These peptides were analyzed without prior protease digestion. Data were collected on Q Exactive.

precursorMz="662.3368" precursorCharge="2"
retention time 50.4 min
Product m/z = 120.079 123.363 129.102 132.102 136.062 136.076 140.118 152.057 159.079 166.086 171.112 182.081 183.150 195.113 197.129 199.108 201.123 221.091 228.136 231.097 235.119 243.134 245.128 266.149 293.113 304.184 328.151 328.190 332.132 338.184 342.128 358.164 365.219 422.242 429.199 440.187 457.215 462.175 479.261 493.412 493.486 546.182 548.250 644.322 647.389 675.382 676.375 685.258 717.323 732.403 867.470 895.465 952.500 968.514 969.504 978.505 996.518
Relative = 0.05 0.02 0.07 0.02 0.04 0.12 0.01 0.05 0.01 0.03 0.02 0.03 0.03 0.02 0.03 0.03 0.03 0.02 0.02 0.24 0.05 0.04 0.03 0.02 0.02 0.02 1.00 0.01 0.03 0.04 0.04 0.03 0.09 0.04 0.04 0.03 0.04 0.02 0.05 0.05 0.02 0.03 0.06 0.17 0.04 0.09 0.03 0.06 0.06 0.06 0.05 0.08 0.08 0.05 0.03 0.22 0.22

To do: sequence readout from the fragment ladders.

In neutral form, the 2+ precursor at m/z 662.3368 has a mass of 1322.659 Da.

y ladder as read from the C-terminus, with water plus a proton (19.018) as the base:
y2 231.097: +212.079 = maybe D + P; order not shown
y3 328.151: +97.054 = P
y4 429.199: +101.048 = T
Beyond the last y ion, up to the whole peptide (MH+): 894.47 = residues left unassigned

b ions, from the N-terminus, starting at a proton (1.007):
b2 195.113: +194.106 = perhaps P + P
b3 266.149: +71.036 = A
b4 365.219: +99.070 = V
b5 422.242: +57.023 = G
b6 479.261: +57.019 = G
b8 675.382: +196.121 = maybe P + V; order not shown
b9 732.403: +57.021 = G
b10 895.465: +163.062 = Y
b11 996.518: +101.053 = T
MH+ - H2O - last b ion: 309.14 = residues left unassigned

Putting the steps together: [gap 194.106]AVGG[gap 196.121]GYTP[gap 212.079]. This is not a full sequence.

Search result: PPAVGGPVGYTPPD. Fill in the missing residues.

Gap 194.106 -> PP (194.106)
Gap 196.121 -> PV (196.121)
Gap 212.079 -> PD (212.080)
Peptide mass: 1322.651 Da (calculated).

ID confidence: high
Marked peaks: 136.076 is Imm-Y, 171.112 is internal AV, 195.113 is b2+, 197.129 is internal PV, 199.108 is internal TP, 221.091 is internal GY, 228.136 is internal AVG, 231.097 is y2+, 266.149 is b3+, 328.151 is y3+, 365.219 is b4+, 422.242 is b5+, 429.199 is y4+, 479.261 is b6+, 647.389 is a8+, 675.382 is b8+, 732.403 is b9+, 867.470 is a10+, 895.465 is b10+, 968.514 is a11+, 978.505 is b11-H2O+, 996.518 is b11+